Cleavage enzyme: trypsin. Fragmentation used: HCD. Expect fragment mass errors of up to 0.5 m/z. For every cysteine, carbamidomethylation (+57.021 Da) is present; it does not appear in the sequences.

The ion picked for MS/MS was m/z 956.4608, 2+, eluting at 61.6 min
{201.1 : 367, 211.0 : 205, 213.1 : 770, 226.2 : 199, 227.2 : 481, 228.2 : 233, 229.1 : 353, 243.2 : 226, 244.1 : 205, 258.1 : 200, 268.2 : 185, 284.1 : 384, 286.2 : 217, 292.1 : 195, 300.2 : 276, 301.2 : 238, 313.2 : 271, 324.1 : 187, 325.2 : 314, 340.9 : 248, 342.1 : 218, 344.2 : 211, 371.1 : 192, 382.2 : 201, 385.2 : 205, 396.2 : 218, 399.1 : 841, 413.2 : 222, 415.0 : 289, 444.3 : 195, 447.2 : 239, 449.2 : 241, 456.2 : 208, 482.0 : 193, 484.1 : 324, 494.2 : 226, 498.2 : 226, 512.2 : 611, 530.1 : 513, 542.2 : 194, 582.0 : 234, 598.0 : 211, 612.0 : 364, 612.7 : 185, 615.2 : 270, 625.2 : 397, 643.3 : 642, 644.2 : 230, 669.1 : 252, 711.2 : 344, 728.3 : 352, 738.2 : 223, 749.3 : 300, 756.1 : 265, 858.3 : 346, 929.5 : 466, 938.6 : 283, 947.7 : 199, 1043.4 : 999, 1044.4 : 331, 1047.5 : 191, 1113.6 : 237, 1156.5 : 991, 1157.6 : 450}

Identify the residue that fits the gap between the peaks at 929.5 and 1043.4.
Spacing 113.9 -> asparagine (N), residue mass 114.0.

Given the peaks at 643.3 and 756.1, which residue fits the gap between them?
It works out to 112.8, which fits leucine or isoleucine (L/I) (residue mass 113.1).

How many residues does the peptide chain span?
Its length is 16 residues.

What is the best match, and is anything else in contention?
MPDADLLINAFVYCNR
Estimated confidence: very high

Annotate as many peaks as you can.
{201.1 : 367 a2, 211.0 : 205 b2-H2O, 213.1 : 770 ?, 226.2 : 199 ?, 227.2 : 481 ?, 228.2 : 233 ?, 229.1 : 353 b2, 243.2 : 226 ?, 244.1 : 205 ?, 258.1 : 200 ?, 268.2 : 185 ?, 284.1 : 384 ?, 286.2 : 217 ?, 292.1 : 195 ?, 300.2 : 276 ?, 301.2 : 238 ?, 313.2 : 271 ?, 324.1 : 187 ?, 325.2 : 314 ?, 340.9 : 248 ?, 342.1 : 218 ?, 344.2 : 211 b3, 371.1 : 192 ?, 382.2 : 201 ?, 385.2 : 205 ?, 396.2 : 218 ?, 399.1 : 841 ?, 413.2 : 222 ?, 415.0 : 289 b4, 444.3 : 195 ?, 447.2 : 239 ?, 449.2 : 241 y3, 456.2 : 208 ?, 482.0 : 193 ?, 484.1 : 324 ?, 494.2 : 226 ?, 498.2 : 226 ?, 512.2 : 611 b5-H2O, 530.1 : 513 b5, 542.2 : 194 ?, 582.0 : 234 ?, 598.0 : 211 ?, 612.0 : 364 y4, 612.7 : 185 ?, 615.2 : 270 a6, 625.2 : 397 b6-H2O, 643.3 : 642 b6, 644.2 : 230 b6 isotope, 669.1 : 252 ?, 711.2 : 344 y5, 728.3 : 352 a7, 738.2 : 223 b7-H2O, 749.3 : 300 y12 2+, 756.1 : 265 b7, 858.3 : 346 y6, 929.5 : 466 y7, 938.6 : 283 ?, 947.7 : 199 ?, 1043.4 : 999 y8, 1044.4 : 331 y8 isotope, 1047.5 : 191 ?, 1113.6 : 237 ?, 1156.5 : 991 y9, 1157.6 : 450 y9 isotope}

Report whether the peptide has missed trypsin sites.
Missed cleavages: none.

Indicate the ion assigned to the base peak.
The peak at m/z 1043.4 comes from y8, that is, the last 8 residues (NAFVYCNR), charge 1+.

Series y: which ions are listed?
y3, y4, y5, y6, y7, y8, y9 and y12.

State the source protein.
Putative aspartate aminotransferase YhdR (yhdR, O07587), residues 261 to 276.